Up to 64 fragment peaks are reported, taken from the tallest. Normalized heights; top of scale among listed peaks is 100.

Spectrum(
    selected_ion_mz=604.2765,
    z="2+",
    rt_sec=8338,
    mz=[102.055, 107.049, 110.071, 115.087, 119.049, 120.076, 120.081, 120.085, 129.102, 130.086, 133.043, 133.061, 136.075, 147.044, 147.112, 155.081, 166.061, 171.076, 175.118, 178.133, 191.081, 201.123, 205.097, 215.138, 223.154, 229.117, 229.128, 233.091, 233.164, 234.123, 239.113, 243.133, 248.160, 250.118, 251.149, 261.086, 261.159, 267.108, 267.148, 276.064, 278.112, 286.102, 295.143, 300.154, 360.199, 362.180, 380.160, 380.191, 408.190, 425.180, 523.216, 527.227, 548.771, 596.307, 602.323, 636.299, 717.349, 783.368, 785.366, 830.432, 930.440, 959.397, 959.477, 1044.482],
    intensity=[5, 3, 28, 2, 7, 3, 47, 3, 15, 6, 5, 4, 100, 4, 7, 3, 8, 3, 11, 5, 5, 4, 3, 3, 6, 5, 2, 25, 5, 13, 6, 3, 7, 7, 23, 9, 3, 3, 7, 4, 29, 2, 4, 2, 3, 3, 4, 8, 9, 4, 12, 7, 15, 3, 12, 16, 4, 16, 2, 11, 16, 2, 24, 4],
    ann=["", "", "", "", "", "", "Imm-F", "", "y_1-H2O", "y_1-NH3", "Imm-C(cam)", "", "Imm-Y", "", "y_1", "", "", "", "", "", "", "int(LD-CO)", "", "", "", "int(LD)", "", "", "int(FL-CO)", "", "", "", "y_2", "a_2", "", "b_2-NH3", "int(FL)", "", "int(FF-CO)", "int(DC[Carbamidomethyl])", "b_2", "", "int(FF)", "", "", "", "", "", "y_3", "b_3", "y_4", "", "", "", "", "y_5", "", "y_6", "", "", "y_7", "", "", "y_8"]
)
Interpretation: YNFFLDC[Carbamidomethyl]TK
Estimated confidence: confident
Modifications: carbamidomethylation on C7
Calculated mass: 1206.5379 Da
Cleavages seen: 8 of 8
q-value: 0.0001
Precursor neutral mass: 1206.538 Da

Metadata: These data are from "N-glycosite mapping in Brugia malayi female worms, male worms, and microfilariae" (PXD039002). The sample comes from Brugia malayi. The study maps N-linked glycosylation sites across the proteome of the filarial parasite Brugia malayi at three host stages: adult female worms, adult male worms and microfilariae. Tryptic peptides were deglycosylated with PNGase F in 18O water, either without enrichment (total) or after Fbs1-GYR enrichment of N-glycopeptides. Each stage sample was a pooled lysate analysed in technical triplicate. The sample: material: whole worms; time: adult male; treatment: PNGase F deglycosylation in 18O water; extract: total tryptic peptides (no enrichment). Digestion: trypsin. The instrument used was Q Exactive.